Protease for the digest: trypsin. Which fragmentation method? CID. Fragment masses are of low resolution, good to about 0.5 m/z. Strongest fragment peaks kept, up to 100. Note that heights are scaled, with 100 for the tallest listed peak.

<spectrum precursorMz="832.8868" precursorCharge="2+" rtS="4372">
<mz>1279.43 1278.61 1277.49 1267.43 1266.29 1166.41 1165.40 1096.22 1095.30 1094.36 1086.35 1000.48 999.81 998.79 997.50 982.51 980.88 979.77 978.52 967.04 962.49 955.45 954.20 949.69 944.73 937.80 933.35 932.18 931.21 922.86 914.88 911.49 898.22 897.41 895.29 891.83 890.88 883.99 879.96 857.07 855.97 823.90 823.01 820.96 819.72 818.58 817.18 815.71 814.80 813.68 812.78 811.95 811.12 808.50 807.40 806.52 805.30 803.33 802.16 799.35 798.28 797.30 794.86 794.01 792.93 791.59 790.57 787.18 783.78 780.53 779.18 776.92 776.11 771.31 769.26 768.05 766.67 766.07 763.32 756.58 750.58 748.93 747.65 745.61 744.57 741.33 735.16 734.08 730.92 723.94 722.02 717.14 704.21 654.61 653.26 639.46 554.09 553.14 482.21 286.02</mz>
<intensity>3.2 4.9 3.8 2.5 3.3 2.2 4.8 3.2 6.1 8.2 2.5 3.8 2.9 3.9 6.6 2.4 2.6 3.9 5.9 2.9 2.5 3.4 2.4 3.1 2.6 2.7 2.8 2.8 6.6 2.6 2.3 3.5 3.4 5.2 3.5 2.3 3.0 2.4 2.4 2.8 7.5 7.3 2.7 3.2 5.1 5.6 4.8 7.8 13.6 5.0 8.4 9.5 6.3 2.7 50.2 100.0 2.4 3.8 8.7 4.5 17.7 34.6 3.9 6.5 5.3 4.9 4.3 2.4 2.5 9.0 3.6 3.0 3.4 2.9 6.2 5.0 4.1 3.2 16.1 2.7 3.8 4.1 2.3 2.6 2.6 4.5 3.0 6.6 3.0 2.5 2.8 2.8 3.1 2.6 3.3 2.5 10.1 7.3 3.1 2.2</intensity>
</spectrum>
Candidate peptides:
#1 [+57.0215]-DLLTAYYDVDYEK: 0.35
Fragment annotation: 554.09 = y4; 653.26 = y5; 931.21 = y7; 1094.36 = y8; 1165.40 = y9; 286.02 = b2; 734.08 = b6; 897.41 = b7; 482.21 = b4-H2O; 553.14 = b5-H2O; 735.16 = b6+i; 898.22 = b7+i; 932.18 = y7+i; 1095.30 = y8+i; 1166.41 = y9+i